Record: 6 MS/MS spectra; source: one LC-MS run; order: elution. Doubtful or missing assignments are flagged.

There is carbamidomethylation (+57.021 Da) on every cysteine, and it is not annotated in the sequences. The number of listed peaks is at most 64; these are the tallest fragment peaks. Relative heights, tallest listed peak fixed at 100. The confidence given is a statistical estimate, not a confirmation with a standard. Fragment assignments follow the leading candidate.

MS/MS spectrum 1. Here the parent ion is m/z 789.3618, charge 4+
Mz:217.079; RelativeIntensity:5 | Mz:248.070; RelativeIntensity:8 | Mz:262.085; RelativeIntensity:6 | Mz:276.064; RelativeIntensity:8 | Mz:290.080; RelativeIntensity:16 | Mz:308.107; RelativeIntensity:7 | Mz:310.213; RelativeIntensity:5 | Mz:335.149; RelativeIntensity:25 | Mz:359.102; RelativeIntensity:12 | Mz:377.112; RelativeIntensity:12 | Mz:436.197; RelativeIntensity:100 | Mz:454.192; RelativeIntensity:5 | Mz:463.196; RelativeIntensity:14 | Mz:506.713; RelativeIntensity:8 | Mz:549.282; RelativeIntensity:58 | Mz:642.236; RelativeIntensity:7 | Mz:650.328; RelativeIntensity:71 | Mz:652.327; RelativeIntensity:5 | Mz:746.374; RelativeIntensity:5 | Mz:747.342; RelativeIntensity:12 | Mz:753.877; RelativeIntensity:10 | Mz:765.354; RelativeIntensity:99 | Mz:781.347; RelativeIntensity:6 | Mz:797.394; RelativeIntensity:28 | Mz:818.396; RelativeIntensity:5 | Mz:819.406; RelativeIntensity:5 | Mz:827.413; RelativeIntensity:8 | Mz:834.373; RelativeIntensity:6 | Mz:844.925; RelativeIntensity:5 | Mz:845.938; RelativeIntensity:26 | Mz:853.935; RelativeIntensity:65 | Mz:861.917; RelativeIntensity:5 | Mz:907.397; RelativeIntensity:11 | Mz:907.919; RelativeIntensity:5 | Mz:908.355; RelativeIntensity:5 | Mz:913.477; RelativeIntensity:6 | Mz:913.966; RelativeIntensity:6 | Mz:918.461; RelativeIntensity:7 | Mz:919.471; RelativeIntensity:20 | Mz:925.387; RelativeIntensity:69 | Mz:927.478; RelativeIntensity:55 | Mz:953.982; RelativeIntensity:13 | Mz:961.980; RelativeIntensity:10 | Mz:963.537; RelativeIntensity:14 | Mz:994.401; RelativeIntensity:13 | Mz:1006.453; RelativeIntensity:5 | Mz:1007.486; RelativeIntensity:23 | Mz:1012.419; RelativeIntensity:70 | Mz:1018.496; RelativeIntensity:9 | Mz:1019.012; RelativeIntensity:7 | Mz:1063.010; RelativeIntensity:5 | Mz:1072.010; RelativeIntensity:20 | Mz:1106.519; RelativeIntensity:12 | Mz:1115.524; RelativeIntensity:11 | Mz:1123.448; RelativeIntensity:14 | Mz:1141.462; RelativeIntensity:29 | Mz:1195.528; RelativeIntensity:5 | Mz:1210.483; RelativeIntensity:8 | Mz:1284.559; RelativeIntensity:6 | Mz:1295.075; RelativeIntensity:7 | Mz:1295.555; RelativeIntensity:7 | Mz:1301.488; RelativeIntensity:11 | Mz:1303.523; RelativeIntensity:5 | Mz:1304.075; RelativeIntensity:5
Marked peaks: 335.149 -> y(2) +CR, 436.197 -> y(3) +T, 549.282 -> y(4) +L, 650.328 -> y(5) +T, 765.354 -> y(6) +D, 925.387 -> y(7) +C, 463.196 -> y(7)^2, 1012.419 -> y(8) +S, 506.713 -> y(8)^2, 1141.462 -> y(9) +E, 1301.488 -> y(10) +C, 797.394 -> b(13)^2, 853.935 -> b(14)^2 +L, 927.478 -> b(15)^2 +F, 1007.486 -> b(16)^2 +C, 1072.010 -> b(17)^2 +E, 1115.524 -> b(18)^2 +S, 1195.528 -> b(19)^2 +C, 747.342 -> y(6)-18, 908.355 -> y(7)-17, 454.192 -> y(7)-18^2, 994.401 -> y(8)-18, 1123.448 -> y(9)-18, 844.925 -> b(14)-18^2, 918.461 -> b(15)-18^2, 1063.010 -> b(17)-18^2, 1106.519 -> b(18)-18^2, 1295.075 -> b(21)-17^2, 248.070 -> int. SC, 262.085 -> int. TC, 276.064 -> int. CD, 290.080 -> int. CE, 308.107 -> int. FC, 310.213 -> int. PLV, 359.102 -> int. CES-18, 377.112 -> int. CES
Best candidate: TVYCNVHKH(ox)EPLVLFCESCDTLTCR
Confidence: doubtful, 30%
Other contenders: TVYCNVH(ox)KHEPLVLFCESCDTLTCR, doubtful, 30%

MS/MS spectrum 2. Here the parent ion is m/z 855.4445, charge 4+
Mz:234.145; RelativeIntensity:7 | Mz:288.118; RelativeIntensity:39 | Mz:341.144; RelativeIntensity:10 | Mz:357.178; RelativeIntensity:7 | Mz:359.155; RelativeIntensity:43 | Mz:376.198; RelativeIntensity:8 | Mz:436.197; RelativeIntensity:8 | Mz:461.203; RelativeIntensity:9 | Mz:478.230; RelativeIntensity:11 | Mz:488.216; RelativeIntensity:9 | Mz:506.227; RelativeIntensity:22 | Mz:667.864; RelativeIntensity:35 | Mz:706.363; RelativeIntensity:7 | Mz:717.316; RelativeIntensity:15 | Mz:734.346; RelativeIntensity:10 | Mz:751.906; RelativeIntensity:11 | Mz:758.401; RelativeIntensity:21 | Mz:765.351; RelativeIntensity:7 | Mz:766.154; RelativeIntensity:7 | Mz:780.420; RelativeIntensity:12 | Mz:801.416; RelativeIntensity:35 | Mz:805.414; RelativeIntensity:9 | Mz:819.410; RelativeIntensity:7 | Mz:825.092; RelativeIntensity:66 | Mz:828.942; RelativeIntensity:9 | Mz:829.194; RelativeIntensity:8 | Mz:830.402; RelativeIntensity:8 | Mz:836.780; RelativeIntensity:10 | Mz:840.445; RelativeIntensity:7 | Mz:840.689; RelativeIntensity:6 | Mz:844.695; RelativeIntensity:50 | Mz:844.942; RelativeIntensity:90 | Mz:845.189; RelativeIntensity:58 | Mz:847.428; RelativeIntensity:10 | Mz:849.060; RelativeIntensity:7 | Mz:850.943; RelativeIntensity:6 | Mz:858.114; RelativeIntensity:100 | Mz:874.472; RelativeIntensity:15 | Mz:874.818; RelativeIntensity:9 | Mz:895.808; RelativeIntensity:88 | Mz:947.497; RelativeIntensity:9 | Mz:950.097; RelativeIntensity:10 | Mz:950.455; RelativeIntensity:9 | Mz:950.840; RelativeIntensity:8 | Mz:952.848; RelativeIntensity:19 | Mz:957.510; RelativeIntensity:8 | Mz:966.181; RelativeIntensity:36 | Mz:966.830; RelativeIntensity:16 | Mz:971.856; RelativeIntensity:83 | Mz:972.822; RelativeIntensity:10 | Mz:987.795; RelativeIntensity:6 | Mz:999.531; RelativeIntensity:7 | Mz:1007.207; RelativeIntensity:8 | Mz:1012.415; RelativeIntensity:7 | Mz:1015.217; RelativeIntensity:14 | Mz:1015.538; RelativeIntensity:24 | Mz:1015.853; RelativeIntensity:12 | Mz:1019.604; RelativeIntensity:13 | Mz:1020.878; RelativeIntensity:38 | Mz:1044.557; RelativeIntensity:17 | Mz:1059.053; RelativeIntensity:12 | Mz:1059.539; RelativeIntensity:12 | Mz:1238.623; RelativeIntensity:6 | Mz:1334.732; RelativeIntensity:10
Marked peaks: 234.145 -> y(2) +SK, 1019.604 -> y(10), 1334.732 -> y(13) +PM(ox)A, 667.864 -> y(13)^2, 751.906 -> y(15)^2 +PA, 780.420 -> y(16)^2 +G, 874.472 -> y(18)^2 +ST, 1059.053 -> y(22)^2, 706.363 -> y(22)^3, 758.401 -> y(23)^3 +R, 801.416 -> y(24)^3 +E, 825.092 -> y(25)^3 +A, 858.114 -> y(26)^3 +V, 895.808 -> y(27)^3 +I, 952.848 -> y(28)^3 +K(carb), 971.856 -> y(29)^3 +G, 1020.878 -> y(30)^3 +F, 1044.557 -> y(31)^3 +A, 288.118 -> b(3) +SAE, 359.155 -> b(4) +A, 506.227 -> b(5) +F, 734.346 -> b(7) +GK(carb), 847.428 -> b(8) +I, 341.144 -> b(4)-18, 488.216 -> b(5)-18, 717.316 -> b(7)-17, 830.402 -> b(8)-17, 999.531 -> b(10)-18, 950.455 -> b(19)-17^2, 478.230 -> a(5), 850.943 -> precursor-18^4, 376.198 -> int. FGK(carb)
Best candidate: SAEAFGK(carb)IVAERPGTNSTGPAPM(ox)APPRAPGPLSK
Confidence: doubtful, 35%

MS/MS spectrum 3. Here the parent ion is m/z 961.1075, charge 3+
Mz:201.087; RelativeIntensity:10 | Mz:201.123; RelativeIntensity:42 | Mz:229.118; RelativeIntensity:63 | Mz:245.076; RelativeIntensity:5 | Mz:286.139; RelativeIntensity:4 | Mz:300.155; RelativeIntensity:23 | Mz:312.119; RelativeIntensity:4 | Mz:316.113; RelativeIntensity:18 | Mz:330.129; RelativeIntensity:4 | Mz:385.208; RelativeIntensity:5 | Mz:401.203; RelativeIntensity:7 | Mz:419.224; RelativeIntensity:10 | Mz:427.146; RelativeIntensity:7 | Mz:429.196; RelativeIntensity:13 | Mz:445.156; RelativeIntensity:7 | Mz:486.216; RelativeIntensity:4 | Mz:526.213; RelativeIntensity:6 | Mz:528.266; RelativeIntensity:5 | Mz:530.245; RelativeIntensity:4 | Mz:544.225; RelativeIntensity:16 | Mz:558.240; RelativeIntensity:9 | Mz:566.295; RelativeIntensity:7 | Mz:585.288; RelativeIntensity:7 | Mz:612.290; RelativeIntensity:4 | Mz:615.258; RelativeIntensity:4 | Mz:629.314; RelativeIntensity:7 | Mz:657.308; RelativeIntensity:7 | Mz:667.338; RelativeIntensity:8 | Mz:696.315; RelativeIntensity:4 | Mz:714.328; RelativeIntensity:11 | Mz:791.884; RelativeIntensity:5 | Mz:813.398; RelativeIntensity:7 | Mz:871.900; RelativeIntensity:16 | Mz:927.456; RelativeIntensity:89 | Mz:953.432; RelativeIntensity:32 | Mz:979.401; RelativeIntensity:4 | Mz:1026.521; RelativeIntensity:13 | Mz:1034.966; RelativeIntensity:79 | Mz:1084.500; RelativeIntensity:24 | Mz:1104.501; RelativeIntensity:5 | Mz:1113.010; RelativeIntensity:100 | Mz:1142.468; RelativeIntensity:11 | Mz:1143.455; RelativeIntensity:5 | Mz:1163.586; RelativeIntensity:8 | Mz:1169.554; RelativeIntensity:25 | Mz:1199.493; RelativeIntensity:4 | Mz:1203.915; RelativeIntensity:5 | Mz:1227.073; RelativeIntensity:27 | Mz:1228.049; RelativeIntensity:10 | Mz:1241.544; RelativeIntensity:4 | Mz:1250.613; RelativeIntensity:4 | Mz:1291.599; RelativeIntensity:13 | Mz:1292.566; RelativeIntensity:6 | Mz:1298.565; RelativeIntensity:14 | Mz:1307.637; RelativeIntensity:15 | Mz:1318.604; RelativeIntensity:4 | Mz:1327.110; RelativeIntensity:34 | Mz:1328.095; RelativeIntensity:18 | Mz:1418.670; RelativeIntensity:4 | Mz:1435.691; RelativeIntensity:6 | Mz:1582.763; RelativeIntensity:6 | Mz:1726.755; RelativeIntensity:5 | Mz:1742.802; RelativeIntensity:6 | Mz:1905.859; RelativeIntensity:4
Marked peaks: 419.224 -> y(5), 566.295 -> y(6) +F, 667.338 -> y(7) +T, 927.456 -> y(9) +PY, 585.288 -> y(11)^2 +EL, 1169.554 -> y(21)^2, 1227.073 -> y(22)^2 +D, 1291.599 -> y(23)^2 +E, 1327.110 -> y(24)^2 +A, 229.118 -> b(2) +VE, 300.155 -> b(3) +A, 429.196 -> b(4) +E, 544.225 -> b(5) +D, 1318.604 -> y(24)-17^2, 526.213 -> b(5)-18, 201.123 -> a(2), 401.203 -> a(4), 201.087 -> int. EA, 245.076 -> int. ED, 312.119 -> int. EAE-18, 316.113 -> int. AED, 330.129 -> int. EAE, 445.156 -> int. EAED, 486.216 -> int. N(deam)LQE
Best candidate: VEAEDVGVYYCAN(deam)LQELPYTFGGGTK
Confidence: tentative, 55%
Other contenders: VEAEDVGVYYCANLQ(deam)ELPYTFGGGTK, doubtful, 25%

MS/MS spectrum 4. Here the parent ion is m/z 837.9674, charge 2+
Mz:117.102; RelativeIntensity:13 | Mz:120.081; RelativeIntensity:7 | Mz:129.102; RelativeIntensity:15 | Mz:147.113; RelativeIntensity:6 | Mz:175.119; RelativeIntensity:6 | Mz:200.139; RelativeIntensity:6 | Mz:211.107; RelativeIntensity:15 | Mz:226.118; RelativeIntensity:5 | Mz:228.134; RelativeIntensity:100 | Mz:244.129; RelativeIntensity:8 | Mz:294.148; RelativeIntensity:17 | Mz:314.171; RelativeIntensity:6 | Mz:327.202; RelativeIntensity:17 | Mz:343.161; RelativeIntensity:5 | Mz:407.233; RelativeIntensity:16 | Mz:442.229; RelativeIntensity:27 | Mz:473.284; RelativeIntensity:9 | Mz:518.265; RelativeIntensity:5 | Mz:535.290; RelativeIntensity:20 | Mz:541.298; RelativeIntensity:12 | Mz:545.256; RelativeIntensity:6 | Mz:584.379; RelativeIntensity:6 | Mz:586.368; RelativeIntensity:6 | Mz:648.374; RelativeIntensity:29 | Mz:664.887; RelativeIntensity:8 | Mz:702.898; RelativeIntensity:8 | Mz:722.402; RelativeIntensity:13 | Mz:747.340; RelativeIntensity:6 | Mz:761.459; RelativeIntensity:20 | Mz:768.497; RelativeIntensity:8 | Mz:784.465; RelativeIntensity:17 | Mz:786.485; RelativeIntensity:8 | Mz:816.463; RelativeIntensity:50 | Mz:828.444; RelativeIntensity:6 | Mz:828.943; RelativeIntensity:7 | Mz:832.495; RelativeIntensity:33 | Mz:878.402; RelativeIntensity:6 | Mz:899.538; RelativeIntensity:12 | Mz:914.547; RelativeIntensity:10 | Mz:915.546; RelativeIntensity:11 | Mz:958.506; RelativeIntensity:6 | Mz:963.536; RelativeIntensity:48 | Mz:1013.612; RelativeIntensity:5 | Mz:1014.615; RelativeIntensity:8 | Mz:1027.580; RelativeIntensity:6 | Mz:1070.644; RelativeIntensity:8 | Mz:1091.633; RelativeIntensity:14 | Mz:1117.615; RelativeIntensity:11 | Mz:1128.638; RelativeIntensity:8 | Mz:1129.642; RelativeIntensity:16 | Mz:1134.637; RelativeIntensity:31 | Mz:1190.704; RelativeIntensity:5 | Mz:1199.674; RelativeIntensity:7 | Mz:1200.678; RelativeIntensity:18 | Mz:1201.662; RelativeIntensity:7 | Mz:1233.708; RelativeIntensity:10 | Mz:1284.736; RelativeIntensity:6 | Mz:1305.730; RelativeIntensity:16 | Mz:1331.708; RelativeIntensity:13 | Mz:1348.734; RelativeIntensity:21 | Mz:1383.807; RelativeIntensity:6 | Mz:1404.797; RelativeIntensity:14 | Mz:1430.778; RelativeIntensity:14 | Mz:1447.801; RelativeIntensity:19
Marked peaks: 147.113 -> y(1) +K, 294.148 -> y(2) +M(ox), 407.233 -> y(3) +I, 535.290 -> y(4) +Q, 648.374 -> y(5) +L, 761.459 -> y(6) +I, 832.495 -> y(7) +A, 963.536 -> y(8) +M, 1134.637 -> y(9) +K(carb), 1233.708 -> y(10) +V, 1348.734 -> y(11) +D, 1447.801 -> y(12) +V, 228.134 -> b(2) +VQ, 327.202 -> b(3) +V, 442.229 -> b(4) +D, 541.298 -> b(5) +V, 129.102 -> y(1)-18, 518.265 -> y(4)-17, 584.379 -> y(5)-64, 768.497 -> y(7)-64, 899.538 -> y(8)-64, 1070.644 -> y(9)-64, 1117.615 -> y(9)-17, 1284.736 -> y(11)-64, 1331.708 -> y(11)-17, 1383.807 -> y(12)-64, 1430.778 -> y(12)-17, 211.107 -> b(2)-17, 200.139 -> a(2), 314.171 -> int. VDV, 343.161 -> int. QVD
Best candidate: VQVDVK(carb)MAILQIM(ox)K
Confidence: fairly confident, 90%

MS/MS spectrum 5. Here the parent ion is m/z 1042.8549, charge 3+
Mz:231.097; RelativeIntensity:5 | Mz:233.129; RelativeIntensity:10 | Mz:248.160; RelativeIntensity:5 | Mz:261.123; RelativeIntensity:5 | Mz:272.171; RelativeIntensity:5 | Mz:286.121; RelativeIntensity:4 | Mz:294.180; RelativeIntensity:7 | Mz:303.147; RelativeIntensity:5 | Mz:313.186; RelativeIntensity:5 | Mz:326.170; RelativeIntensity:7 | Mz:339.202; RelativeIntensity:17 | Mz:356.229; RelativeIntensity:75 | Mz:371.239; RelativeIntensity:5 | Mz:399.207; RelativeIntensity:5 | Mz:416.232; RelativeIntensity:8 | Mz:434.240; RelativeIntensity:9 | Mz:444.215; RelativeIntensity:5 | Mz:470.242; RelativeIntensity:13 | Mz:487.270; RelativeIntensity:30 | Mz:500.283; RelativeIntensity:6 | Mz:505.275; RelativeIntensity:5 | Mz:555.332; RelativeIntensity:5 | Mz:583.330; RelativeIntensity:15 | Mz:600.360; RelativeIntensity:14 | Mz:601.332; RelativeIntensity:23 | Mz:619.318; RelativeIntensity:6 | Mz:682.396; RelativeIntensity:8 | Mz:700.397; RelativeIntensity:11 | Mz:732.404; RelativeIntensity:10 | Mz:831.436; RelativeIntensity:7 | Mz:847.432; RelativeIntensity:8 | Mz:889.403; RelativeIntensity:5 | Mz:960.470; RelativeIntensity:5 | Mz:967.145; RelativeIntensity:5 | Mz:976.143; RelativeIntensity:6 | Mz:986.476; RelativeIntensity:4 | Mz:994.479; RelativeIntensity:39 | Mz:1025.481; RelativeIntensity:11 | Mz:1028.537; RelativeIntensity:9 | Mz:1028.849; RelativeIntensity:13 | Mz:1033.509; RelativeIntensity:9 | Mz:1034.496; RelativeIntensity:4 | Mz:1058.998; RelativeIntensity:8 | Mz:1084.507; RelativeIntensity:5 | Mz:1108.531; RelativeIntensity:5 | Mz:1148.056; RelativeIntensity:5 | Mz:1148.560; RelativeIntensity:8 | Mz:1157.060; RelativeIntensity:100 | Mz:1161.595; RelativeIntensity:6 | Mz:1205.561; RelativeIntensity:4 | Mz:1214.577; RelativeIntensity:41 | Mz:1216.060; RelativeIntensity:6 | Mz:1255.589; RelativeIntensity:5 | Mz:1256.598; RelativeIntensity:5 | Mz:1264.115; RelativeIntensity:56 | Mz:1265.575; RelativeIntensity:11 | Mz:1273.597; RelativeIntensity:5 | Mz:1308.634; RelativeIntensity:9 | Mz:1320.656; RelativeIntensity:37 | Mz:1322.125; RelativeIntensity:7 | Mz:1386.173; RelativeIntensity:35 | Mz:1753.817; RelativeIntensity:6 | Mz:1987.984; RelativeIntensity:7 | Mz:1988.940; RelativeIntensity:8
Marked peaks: 248.160 -> y(2) +TK, 434.240 -> y(3) +W, 505.275 -> y(4) +A, 619.318 -> y(5) +N, 732.404 -> y(6) +L, 847.432 -> y(7) +D, 1033.509 -> y(8) +W, 1308.634 -> y(10) +FQ, 1753.817 -> y(14), 994.479 -> y(16)^2 +PH, 1058.998 -> y(17)^2 +E, 1108.531 -> y(18)^2 +V, 1157.060 -> y(19)^2 +P, 1214.577 -> y(20)^2 +D, 1264.115 -> y(21)^2 +V, 1320.656 -> y(22)^2 +I, 1386.173 -> y(23)^2 +M, 356.229 -> b(3) +ALK(carb), 487.270 -> b(4) +M, 600.360 -> b(5) +I, 416.232 -> y(3)-18, 1148.056 -> y(19)-18^2, 1148.560 -> y(19)-17^2, 1205.561 -> y(20)-18^2, 1255.589 -> y(21)-17^2, 339.202 -> b(3)-17, 470.242 -> b(4)-17, 583.330 -> b(5)-17, 682.396 -> b(6)-17, 303.147 -> int. K(carb)M, 326.170 -> int. PVE
Best candidate: ALK(carb)MIVDPVEPHGEMKFQWDLNAWTK
Confidence: fairly confident, 85%

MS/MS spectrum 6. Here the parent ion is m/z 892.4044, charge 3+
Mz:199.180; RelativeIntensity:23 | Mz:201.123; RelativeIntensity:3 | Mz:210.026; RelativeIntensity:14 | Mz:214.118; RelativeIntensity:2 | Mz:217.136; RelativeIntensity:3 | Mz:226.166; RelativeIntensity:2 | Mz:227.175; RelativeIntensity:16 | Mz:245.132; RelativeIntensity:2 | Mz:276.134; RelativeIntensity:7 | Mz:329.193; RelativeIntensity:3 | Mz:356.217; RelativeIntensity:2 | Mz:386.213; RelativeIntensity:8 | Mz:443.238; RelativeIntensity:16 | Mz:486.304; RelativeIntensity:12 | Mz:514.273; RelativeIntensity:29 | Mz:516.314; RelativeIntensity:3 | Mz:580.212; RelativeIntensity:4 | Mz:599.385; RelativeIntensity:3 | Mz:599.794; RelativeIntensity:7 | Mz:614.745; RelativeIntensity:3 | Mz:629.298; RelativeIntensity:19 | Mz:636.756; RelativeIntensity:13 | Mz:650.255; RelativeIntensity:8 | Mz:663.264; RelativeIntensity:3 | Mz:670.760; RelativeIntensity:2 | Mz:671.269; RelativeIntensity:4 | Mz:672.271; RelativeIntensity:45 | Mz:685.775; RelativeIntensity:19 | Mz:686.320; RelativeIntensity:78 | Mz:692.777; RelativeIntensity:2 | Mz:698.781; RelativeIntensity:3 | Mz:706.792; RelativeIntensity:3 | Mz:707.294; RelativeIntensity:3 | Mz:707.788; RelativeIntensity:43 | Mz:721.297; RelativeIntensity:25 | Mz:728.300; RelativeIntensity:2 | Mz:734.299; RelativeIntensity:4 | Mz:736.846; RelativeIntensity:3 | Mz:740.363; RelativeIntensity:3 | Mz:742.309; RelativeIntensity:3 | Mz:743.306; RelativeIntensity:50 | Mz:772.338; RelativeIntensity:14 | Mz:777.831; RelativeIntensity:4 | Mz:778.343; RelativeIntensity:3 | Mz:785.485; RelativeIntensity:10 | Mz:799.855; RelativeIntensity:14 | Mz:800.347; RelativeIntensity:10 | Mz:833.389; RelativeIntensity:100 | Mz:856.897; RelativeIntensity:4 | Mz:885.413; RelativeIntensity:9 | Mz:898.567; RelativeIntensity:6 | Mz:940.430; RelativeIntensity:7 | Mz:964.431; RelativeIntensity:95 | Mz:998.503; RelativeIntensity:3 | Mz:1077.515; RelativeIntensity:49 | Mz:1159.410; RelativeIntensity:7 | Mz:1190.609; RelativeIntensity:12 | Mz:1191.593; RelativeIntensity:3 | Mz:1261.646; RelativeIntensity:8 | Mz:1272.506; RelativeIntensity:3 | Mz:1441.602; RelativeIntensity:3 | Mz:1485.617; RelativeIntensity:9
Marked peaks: 329.193 -> y(3) +GPR, 386.213 -> y(4) +G, 443.238 -> y(5) +G, 514.273 -> y(6) +A, 629.298 -> y(7) +D, 686.320 -> y(8) +G, 833.389 -> y(9) +F, 964.431 -> y(10) +M, 1077.515 -> y(11) +L, 1190.609 -> y(12) +L, 1261.646 -> y(13) +A, 227.175 -> b(2) +LI, 356.217 -> b(3) +E, 1159.410 -> b(11), 1272.506 -> b(12) +I, 1485.617 -> b(15) +AAA, 199.180 -> a(2), 214.118 -> int. AAA, 217.136 -> int. LM-28, 245.132 -> int. LM
Best candidate: LIESTSTMDGAIAAALLMFGDAGGGPR with an iron(III) ion in place of three protons (+52.911 Da) (unlocalised)
Confidence: fairly confident, 90%

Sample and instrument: Species: Homo sapiens. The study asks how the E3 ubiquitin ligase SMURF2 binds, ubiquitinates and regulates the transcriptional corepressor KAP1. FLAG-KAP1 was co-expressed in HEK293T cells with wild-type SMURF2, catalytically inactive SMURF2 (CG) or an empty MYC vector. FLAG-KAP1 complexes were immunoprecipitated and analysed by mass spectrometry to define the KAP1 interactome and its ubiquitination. Recorded for this sample: strain: HEK293T; material: cells; genotype: FLAG-KAP1 overexpression. The protease used was trypsin. Peptides were fragmented with HCD and the spectra were recorded on Q Exactive.